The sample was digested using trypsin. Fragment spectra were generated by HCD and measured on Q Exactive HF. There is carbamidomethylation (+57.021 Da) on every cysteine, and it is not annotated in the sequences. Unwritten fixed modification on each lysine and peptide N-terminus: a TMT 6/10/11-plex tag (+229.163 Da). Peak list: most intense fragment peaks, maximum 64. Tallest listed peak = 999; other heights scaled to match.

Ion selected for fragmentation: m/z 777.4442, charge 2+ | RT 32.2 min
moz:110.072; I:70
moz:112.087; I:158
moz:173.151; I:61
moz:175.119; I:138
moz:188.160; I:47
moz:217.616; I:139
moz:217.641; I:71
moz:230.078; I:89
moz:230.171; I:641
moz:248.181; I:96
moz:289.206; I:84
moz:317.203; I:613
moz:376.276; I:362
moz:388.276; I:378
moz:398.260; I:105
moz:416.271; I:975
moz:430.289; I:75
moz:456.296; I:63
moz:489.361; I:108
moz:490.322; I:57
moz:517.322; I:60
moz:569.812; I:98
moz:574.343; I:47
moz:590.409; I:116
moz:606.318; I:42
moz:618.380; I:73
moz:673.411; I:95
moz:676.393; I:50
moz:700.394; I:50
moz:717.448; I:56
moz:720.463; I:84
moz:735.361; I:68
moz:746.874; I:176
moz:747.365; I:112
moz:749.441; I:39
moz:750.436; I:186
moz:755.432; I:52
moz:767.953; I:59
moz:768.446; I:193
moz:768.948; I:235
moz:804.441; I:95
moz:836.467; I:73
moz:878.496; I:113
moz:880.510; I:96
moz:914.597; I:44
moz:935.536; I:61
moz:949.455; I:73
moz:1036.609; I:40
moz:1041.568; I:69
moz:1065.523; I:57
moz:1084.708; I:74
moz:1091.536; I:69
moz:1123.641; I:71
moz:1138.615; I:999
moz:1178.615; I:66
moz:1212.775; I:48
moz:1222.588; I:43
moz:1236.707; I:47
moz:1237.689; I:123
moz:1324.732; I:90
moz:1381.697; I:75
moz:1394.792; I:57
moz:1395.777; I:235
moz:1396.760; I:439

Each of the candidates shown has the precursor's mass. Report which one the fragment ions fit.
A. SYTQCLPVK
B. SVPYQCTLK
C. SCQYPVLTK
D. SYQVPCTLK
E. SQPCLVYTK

Answer: B (SVPYQCTLK).

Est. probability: 0.99
Marked peaks: cleaved tag 230.171, a1 289.206, b1 317.203, y1 376.276, a2 388.276, b2-H2O 398.260, b2 416.271, y2 489.361, y7²⁺ 569.812, y3 590.409, b4 676.393, y4 750.436, parent-H2O²⁺ 768.446, parent-H2O²⁺ M+1 768.948, b5 804.441, y5 878.496, y6 1041.568, b7 1065.523, y7 1138.615, b8 1178.615, y8 1237.689
Another precursor seems to contribute: SISGVYVQNK/2 at m/z 776.96, with b2 430.289, y2 490.322, b3 517.322, b4 574.343, y3 618.380, b5 673.411, y4 717.448, b6 836.467, y5 880.510, b7 935.536